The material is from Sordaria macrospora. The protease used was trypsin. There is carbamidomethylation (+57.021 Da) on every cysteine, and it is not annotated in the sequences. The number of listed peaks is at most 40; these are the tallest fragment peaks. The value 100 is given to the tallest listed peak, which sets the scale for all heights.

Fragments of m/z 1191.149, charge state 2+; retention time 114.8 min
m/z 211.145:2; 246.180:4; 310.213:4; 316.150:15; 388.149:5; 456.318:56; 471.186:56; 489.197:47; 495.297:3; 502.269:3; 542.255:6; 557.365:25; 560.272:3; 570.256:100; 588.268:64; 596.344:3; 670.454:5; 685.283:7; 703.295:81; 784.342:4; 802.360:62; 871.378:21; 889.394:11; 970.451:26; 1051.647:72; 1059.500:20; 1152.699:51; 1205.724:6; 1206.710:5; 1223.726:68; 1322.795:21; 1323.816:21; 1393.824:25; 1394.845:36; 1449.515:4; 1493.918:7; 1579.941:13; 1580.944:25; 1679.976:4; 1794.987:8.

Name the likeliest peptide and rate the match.
(pyro)-QFETVDVSVAVATPNGLITPIVK
Certainty: secure, 99%

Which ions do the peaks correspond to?
211.145 = int(PI), 246.180 = y2, 310.213 = int(PIV), 316.150 = int(TVD), 388.149 = b3, 456.318 = y4, 471.186 = b4-H2O, 489.197 = b4, 557.365 = y5, 560.272 = a5, 570.256 = b5-H2O, 588.268 = b5, 670.454 = y6, 685.283 = b6-H2O, 703.295 = b6, 784.342 = b7-H2O, 802.360 = b7, 871.378 = b8-H2O, 889.394 = b8, 970.451 = b9-H2O, 1051.647 = y10, 1059.500 = b10, 1152.699 = y11, 1205.724 = y12-H2O, 1206.710 = y12-NH3, 1223.726 = y12, 1322.795 = y13, 1393.824 = y14, 1579.941 = y16, 1580.944 = y16+i

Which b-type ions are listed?
b3, b4, b5, b6, b7, b8 and b10.

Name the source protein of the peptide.
Acetyltransferase component of pyruvate dehydrogenase complex (SMACR_09047, A0A8S8ZK53), residues 314 to 336.

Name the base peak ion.
The ion b5-H2O accounts for m/z 570.256: the first 5 residues (QFETV), charge 1+ after loss of water.